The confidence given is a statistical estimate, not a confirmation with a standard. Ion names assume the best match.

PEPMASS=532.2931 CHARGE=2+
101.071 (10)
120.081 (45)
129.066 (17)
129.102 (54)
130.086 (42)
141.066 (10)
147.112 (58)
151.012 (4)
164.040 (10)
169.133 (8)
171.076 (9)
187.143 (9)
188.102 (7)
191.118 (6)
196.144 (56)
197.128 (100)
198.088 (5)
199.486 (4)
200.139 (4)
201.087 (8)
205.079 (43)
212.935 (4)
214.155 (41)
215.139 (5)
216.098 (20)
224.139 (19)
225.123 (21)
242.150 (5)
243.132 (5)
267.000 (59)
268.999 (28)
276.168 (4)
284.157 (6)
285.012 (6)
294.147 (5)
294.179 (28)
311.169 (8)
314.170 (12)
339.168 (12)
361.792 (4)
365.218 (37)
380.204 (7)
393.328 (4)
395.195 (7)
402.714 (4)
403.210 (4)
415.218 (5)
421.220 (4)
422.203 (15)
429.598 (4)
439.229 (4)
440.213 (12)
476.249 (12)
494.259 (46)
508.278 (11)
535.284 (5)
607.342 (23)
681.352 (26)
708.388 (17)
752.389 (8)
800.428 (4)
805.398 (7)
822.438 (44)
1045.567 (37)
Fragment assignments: 147.112 (y(1) +K) | 294.179 (y(2) +F) | 365.218 (y(3) +A) | 494.259 (y(4) +E) | 607.342 (y(5) +I) | 708.388 (y(6) +T) | 822.438 (y(7) +N) | 242.150 (b(2) +QL) | 129.102 (y(1)-H2O) | 130.086 (y(1)-NH3) | 276.168 (y(2)-H2O) | 476.249 (y(4)-H2O) | 805.398 (y(7)-NH3) | 402.714 (y(7)-H2O²⁺) | 403.210 (y(7)-NH3²⁺) | 224.139 (b(2)-H2O) | 225.123 (b(2)-NH3) | 339.168 (b(3)-NH3) | 439.229 (b(4)-H2O) | 440.213 (b(4)-NH3) | 681.352 (b(6)-H2O) | 752.389 (b(7)-H2O) | 101.071 (a(1)) | 214.155 (a(2)) | 187.143 (internal-TI-CO) | 188.102 (internal-NT-CO) | 197.128 (internal-TI-H2O) | 198.088 (internal-NT-H2O) | 201.087 (internal-EA) | 215.139 (internal-TI) | 216.098 (internal-NT) | 243.132 (internal-IE) | 314.170 (internal-IEA) | 415.218 (internal-TIEA) | 120.081 (imm F)
Best hit: QLNTIEAFK
Confidence: 99%
Modified residues: none; Theoretical neutral mass: 1062.5710 Da; Precursor error: +0.6 ppm; Explained intensity: 66%; Backbone bonds with an ion: 7 of 8; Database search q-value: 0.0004; Measured neutral mass: 1062.572 Da; Residues the ladder does not order: Q1-L2

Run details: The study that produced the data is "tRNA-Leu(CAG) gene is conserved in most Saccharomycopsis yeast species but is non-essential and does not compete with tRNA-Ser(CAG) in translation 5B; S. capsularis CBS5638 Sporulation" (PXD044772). Source organism: Saccharomycopsis capsularis. The protein sample was treated with trypsin for digestion. Acquisition was done on Q Exactive. The peak lists were processed by MaxQuant, which moves fragments of known charge to their 1+ m/z.